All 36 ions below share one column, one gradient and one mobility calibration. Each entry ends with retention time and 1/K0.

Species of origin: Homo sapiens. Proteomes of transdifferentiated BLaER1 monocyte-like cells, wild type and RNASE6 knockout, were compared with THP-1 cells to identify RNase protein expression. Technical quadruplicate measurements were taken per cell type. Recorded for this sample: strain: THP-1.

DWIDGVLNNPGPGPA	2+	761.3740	85.3	1.010
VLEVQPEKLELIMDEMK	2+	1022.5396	83.2	1.205
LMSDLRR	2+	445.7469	10.4	0.783
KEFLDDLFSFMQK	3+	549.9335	88.4	0.812
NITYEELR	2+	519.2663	30.8	0.863
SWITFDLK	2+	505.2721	74.9	0.838
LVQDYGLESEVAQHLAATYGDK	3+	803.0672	76.1	0.949
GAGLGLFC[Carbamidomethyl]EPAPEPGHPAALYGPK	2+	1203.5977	69.2	1.279
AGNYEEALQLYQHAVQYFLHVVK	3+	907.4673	94.2	1.119
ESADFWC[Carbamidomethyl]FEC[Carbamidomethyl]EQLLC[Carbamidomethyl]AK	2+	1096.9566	84.6	1.204
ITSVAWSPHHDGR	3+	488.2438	15.8	0.804
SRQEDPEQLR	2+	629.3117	7.7	0.912
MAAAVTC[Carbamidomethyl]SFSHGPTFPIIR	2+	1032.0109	69.7	1.252
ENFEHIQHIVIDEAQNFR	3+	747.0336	72.4	0.897
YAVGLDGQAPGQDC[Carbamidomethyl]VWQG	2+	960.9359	70.7	1.126
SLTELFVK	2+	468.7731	59.6	0.817
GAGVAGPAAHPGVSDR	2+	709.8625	10.3	1.021
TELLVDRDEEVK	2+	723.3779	27.4	1.019
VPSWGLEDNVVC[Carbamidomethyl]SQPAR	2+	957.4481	63.3	1.111
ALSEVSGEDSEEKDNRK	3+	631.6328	7.2	0.862
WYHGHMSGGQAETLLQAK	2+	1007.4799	38.5	1.184
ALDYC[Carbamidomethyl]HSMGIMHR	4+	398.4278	33.8	0.738
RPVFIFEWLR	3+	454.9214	83.0	0.762
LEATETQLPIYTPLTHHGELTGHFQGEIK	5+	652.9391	68.3	0.938
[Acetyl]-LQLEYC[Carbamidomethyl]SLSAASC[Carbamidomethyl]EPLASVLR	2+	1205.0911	89.0	1.229
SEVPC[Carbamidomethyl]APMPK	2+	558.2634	27.6	0.852
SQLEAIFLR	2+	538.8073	67.7	0.876
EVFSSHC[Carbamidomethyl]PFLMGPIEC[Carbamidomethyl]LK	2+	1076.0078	77.9	1.221
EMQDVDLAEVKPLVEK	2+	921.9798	62.0	1.203
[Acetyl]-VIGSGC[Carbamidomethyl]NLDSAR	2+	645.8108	42.0	0.948
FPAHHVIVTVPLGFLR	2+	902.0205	86.9	1.194
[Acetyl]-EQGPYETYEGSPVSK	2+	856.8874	39.3	1.052
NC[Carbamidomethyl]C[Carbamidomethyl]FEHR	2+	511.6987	4.9	0.808
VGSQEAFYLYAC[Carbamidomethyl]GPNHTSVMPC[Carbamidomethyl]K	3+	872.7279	63.6	1.040
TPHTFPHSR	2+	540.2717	6.0	0.850
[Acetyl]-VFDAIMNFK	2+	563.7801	89.5	0.881